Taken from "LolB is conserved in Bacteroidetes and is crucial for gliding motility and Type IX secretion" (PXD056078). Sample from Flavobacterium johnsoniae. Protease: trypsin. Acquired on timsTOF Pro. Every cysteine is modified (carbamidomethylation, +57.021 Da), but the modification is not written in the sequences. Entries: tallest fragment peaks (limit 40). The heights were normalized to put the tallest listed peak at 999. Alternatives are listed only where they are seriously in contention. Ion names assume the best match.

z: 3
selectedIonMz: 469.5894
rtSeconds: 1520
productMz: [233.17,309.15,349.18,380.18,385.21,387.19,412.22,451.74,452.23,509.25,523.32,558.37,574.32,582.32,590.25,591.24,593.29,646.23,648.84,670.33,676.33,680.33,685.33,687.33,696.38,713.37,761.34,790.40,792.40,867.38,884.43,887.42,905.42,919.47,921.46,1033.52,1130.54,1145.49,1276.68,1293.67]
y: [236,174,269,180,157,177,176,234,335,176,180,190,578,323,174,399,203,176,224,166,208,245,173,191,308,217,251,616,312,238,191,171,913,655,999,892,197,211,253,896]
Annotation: 574.32 is y5; 790.40 is y7; 905.42 is y8; 1033.52 is y9; 1293.67 is y11; 887.42 is y8-H2O; 233.17 is a2
First choice: IFLKDSEINEAK
Chance of being right: 0.90
Modified residues: none | Theoretical neutral mass: 1405.7453 Da | Error: +0.8 ppm | Explained intensity: 33% | Cleavages seen: 5 of 11 | Source protein: Heptosyltransferase-2 (SAMN05444388_105265, A0A1M5P7M6) | Protein positions: 156-167 | Protein's organism: Flavobacterium johnsoniae | Neutral mass: 1405.746 Da | Residues the ladder does not order: F2-L3, S6-E7, I8-K12